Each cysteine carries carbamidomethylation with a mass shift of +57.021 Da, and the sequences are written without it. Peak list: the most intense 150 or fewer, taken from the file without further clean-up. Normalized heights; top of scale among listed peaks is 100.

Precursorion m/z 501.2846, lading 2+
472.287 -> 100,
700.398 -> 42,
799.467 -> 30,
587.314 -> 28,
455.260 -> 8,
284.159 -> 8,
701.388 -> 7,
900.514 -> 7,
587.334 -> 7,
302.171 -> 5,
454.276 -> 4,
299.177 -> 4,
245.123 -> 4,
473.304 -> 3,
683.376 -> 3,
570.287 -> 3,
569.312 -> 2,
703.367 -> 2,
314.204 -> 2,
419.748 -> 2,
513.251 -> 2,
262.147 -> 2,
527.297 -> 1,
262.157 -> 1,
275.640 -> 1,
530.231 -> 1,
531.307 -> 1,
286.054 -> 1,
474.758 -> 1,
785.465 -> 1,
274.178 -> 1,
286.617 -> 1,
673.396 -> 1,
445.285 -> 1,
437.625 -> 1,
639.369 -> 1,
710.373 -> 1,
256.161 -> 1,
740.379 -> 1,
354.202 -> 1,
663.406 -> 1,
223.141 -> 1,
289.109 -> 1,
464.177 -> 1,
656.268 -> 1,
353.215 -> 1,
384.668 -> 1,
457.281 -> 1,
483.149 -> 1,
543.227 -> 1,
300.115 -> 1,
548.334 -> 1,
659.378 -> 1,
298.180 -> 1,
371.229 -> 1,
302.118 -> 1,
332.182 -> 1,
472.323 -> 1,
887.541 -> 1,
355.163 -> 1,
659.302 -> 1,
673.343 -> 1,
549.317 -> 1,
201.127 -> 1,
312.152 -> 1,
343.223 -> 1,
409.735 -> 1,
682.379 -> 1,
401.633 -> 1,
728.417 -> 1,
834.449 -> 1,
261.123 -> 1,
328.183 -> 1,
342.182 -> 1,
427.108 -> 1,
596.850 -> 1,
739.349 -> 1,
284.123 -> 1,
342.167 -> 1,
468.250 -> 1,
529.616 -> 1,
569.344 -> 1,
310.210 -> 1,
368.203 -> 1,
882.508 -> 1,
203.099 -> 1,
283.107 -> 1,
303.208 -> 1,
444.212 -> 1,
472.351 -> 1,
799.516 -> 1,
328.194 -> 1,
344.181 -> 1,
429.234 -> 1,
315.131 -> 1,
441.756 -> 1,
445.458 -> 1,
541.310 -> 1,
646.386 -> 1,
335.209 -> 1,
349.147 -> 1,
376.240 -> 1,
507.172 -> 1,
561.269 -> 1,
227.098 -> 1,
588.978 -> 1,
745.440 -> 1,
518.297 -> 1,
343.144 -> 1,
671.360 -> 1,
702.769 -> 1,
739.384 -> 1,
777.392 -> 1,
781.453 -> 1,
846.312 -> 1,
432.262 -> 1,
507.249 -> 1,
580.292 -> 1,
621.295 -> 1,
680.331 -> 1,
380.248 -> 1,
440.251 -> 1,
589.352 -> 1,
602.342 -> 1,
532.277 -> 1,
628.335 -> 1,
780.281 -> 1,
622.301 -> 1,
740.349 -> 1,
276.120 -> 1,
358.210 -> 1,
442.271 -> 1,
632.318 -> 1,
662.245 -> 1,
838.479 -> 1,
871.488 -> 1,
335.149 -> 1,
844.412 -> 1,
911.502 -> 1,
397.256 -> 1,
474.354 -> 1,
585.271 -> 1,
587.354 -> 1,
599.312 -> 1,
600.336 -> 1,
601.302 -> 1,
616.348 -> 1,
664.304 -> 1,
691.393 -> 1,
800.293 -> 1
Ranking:
1) TTVLDPISR (confidence 0.99)
Elemental formula: C43H76N12O15
Calculated monoisotopic mass: 1000.5553 Da
Explained intensity: 65%
Bond coverage: 5 of 8
Species: Schizosaccharomyces pombe
Fragment ions:
b2 203.099
y2-NH3 245.123
a3 274.178
b3-H2O 284.159
b3 302.171
y3-NH3 358.210
int(TVLD) 429.234
y8-H2O^2 441.756
y4-H2O 454.276
y4-NH3 455.260
y4 472.287
y5-NH3 570.287
y5 587.314
y6-NH3 683.376
y6 700.398
y7-H2O 781.453
y7 799.467
y8-H2O 882.508
y8 900.514

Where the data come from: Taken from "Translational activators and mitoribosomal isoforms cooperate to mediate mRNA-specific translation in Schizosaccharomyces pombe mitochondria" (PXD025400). Organism: Schizosaccharomyces pombe 927. Sample conditions: material: mitochondria; extract: anti-cMyc immunoprecipitate. The protein sample was treated with trypsin for digestion. The instrument in this experiment was timsTOF Pro.